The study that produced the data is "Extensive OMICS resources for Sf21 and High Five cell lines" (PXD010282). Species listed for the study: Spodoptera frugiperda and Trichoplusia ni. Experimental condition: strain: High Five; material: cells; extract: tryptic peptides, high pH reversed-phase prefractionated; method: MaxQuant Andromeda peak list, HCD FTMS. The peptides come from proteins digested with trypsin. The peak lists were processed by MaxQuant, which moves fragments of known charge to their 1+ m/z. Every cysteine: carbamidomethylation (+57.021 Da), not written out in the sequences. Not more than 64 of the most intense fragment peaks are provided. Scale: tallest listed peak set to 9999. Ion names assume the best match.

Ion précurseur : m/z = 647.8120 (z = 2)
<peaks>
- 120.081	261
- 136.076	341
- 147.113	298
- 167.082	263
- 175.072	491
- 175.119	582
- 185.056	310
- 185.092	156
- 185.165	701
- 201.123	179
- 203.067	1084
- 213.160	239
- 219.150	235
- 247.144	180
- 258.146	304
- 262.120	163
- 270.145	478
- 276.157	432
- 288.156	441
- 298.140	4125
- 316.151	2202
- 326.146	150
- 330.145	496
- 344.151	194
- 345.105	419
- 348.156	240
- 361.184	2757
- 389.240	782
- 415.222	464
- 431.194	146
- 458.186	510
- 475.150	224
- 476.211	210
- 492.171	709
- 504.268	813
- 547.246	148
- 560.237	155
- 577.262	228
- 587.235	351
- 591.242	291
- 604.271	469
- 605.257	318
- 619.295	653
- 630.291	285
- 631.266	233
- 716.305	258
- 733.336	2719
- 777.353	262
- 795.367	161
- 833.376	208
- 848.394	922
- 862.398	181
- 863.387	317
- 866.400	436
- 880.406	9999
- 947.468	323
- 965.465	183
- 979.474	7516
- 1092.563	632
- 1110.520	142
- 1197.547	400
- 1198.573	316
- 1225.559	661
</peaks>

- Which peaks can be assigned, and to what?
  880.406 y7, 979.474 y8, 298.140 b3-H2O, 733.336 y6, 316.151 b3, 203.067 b2, 504.268 y4, 389.240 y3, 492.171 int FNDD, 185.165 int IV-CO, 619.295 y5, 1092.563 y9, 458.186 int NDDL, 175.072 a2, 415.222 b4, 288.156 a3, 276.157 y2, 345.105 int NDD, 863.387 y7-NH3, 185.056 b2-H2O, 258.146 y2-H2O, 147.113 y1, 120.081 immonium F, 716.305 y6-NH3, 213.160 int IV, 219.150 int VF-CO, 862.398 y7-H2O, 247.144 int VF, 201.123 int SI, 262.120 int FN

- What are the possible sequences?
  DSIVFNDDLEK (very strong, 99%)

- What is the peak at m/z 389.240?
  Identity of m/z 389.240: y3 - the last 3 residues (LEK), charge 1+.

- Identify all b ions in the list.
  b2, b3 and b4.